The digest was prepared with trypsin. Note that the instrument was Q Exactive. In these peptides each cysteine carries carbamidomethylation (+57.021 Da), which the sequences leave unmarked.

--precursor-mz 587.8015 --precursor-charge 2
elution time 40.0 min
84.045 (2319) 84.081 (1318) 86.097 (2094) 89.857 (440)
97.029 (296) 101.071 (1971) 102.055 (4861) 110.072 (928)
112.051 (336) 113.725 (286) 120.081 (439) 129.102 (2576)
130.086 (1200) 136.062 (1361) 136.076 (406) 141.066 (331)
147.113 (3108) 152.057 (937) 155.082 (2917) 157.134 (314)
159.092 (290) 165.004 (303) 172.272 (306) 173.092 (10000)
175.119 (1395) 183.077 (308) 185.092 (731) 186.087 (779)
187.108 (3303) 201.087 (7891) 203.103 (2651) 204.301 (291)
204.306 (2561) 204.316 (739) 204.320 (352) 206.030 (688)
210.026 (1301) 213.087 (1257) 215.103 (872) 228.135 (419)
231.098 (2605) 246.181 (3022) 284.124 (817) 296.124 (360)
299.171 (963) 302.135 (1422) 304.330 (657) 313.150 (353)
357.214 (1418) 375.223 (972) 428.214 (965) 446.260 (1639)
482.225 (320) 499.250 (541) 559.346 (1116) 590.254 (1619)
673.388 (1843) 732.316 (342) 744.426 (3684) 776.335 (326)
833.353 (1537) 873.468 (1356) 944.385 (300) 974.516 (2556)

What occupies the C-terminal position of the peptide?
It is lysine (K).

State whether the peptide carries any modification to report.
None to report.

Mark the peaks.
173.092 a2
201.087 b2
102.055 immonium E
744.426 y7
147.113 y1
246.181 y2
203.103 int. ET-CO
231.098 int. ET
129.102 y1-H2O
974.516 y9
84.045 immonium E-H2O
86.097 immonium L/I
673.388 y6
446.260 y4
302.135 b3
357.214 y3-H2O
873.468 y8
84.081 immonium K-NH3
213.087 int. ET-H2O
130.086 y1-NH3
559.346 y5
375.223 y3
428.214 int. EANL
299.171 int. ANL
284.124 b3-H2O
186.087 int. AN
228.135 int. NL
183.077 b2-H2O

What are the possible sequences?
AETEANLAEVK (confidence 99%)

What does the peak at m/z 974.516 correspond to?
m/z 974.516 represents y9, namely the last 9 residues (TEANLAEVK), charge 1+.

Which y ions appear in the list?
y1, y2, y3, y4, y5, y6, y7, y8 and y9.

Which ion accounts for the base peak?
m/z 173.092 is assigned as a2, that is, the first 2 residues (AE), charge 1+, minus CO.